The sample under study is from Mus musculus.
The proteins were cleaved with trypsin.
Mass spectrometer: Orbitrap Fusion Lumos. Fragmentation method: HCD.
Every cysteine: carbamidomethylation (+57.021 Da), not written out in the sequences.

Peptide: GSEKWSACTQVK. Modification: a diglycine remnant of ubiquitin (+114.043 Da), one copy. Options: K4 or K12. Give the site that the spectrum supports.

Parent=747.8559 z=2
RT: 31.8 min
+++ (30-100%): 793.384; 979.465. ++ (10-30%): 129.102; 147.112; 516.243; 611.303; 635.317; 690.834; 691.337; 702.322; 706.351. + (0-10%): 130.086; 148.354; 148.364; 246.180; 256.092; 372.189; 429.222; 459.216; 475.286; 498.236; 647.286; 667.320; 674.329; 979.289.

ion(s): y6 at 706.351, y7 at 793.384 and y8 at 979.465 | fits: K4 | does not fit: K12. The modification is assigned to K4: GSEK[GG]WSACTQVK.

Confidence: 99%
Peak assignments:
m/z 129.102: y1-H2O
m/z 130.086: y1-NH3
m/z 147.112: y1
m/z 246.180: y2
m/z 256.092: b3-H2O
m/z 372.189: int EK[GG]
m/z 429.222: int K[GG]W
m/z 459.216: int SEK[GG]
m/z 475.286: y4
m/z 498.236: b4-H2O
m/z 516.243: b4
m/z 611.303: y9++
m/z 635.317: y5
m/z 674.329: a5
m/z 702.322: b5
m/z 706.351: y6
m/z 793.384: y7
m/z 979.465: y8